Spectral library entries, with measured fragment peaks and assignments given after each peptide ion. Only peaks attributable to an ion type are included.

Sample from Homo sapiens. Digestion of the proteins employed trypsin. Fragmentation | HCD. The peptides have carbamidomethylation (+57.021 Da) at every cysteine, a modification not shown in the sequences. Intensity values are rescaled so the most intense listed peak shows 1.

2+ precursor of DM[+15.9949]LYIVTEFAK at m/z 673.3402
129.103/0.01 = y1-H2O;
130.086/0.01 = y1-NH3;
147.113/0.05 = y1;
199.073/0.13 = b2-CH4SO;
218.150/0.02 = y2;
263.070/1.00 = b2;
277.154/0.01 = int. LY;
312.156/0.06 = b3-CH4SO;
348.158/0.03 = a3;
358.144/0.03 = b3-H2O;
365.219/0.09 = y3;
376.155/0.60 = b3;
494.263/0.07 = y4;
511.221/0.11 = a4;
539.217/0.28 = b4;
588.302/0.02 = b5-CH4SO;
595.310/0.25 = y5;
615.831/0.02 = y10^2+;
624.304/0.02 = a5;
641.341/0.13 = p-CH4SO^2+;
652.299/0.12 = b5;
694.379/0.51 = y6;
751.370/0.02 = b6;
807.462/0.71 = y7;
970.527/0.77 = y8;
1083.612/0.55 = y9
Est. probability: 99%

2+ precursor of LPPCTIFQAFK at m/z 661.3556
101.072/0.09 = Imm-Q;
120.081/0.70 = Imm-F;
129.103/0.21 = y1-H2O;
130.087/0.10 = y1-NH3;
147.113/0.19 = y1;
183.150/0.44 = a2;
197.129/0.04 = int. TI-H2O;
211.145/0.21 = b2;
215.140/0.07 = int. TI;
230.095/0.04 = int. PC-CO;
258.091/0.04 = int. PC;
276.133/0.07 = int. FQ;
294.182/0.08 = y2;
493.276/0.04 = y4;
556.284/0.26 = y9^2+;
604.811/1.00 = y10^2+;
640.348/0.06 = y5;
854.486/0.07 = y7;
997.493/0.09 = y8-NH3;
1014.516/0.06 = y8;
1111.562/0.58 = y9
Est. probability: 99%

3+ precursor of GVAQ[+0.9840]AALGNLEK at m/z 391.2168
129.103/0.82 = a2;
130.087/0.09 = y1-NH3;
147.113/0.18 = y1;
157.098/0.20 = b2;
228.135/0.09 = b3;
258.145/0.10 = y2-H2O;
272.125/0.31 = int. AQ[+0.9840]A;
276.154/0.09 = y2;
285.157/0.11 = int. LGN;
339.168/0.07 = b4-H2O;
343.163/0.04 = int. AQ[+0.9840]AA;
357.179/0.05 = b4;
389.240/0.10 = y3;
410.205/0.15 = b5-H2O;
414.200/0.04 = int. GNLE;
428.211/0.07 = b5;
471.257/0.08 = a6;
481.244/0.05 = b6-H2O;
486.261/0.04 = y4-NH3;
499.252/0.16 = b6;
503.284/0.12 = y4;
543.281/0.05 = y5-NH3;
560.306/1.00 = y5;
673.389/0.29 = y6;
744.429/0.12 = y7;
815.464/0.21 = y8
Est. probability: 99%